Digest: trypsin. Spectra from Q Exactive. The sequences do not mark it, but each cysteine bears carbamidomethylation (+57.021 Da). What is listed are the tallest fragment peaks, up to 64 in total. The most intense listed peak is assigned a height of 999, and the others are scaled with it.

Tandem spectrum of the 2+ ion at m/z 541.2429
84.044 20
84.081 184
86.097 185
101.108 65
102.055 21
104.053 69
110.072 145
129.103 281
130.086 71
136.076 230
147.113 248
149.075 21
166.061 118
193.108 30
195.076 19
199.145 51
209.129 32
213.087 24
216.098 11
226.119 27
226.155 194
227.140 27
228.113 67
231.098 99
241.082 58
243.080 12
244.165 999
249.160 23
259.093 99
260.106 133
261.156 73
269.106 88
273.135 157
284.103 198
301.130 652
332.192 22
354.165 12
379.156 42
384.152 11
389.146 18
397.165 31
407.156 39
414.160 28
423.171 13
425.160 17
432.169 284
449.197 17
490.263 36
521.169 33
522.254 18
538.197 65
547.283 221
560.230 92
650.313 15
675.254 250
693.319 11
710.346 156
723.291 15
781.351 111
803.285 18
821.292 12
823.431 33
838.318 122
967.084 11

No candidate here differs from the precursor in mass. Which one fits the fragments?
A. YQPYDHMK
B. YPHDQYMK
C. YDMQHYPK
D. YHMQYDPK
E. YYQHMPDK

D, namely YHMQYDPK. Matched b and y ions per candidate: 1 for A, 1 for B, 5 for C, 10 for D and 2 for E.

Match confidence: 99%
Matched peaks: 84.044 (imm Q-NH3), 84.081 (imm K-NH3), 101.108 (imm K), 104.053 (imm M), 110.072 (imm H), 129.103 (y1-H2O), 130.086 (y1-NH3), 136.076 (imm Y), 147.113 (y1), 213.087 (internal-DP), 226.155 (y2-H2O), 227.140 (y2-NH3), 244.165 (y2), 260.106 (internal-MQ), 269.106 (internal-HM), 273.135 (a2), 301.130 (b2), 397.165 (internal-HMQ), 407.156 (internal-QYD), 414.160 (b3-H2O), 423.171 (internal-MQY), 432.169 (b3), 522.254 (y4), 538.197 (internal-MQYD), 560.230 (b4), 650.313 (y5), 723.291 (b5), 781.351 (y6), 821.292 (b6-NH3), 838.318 (b6)
Apparently also in the isolation window: EELYGGTANK, charge 2, m/z 541.26; its peaks: 259.093 (b2), 261.156 (y2), 332.192 (y3), 490.263 (y5), 547.283 (y6), 710.346 (y7), 823.431 (y8)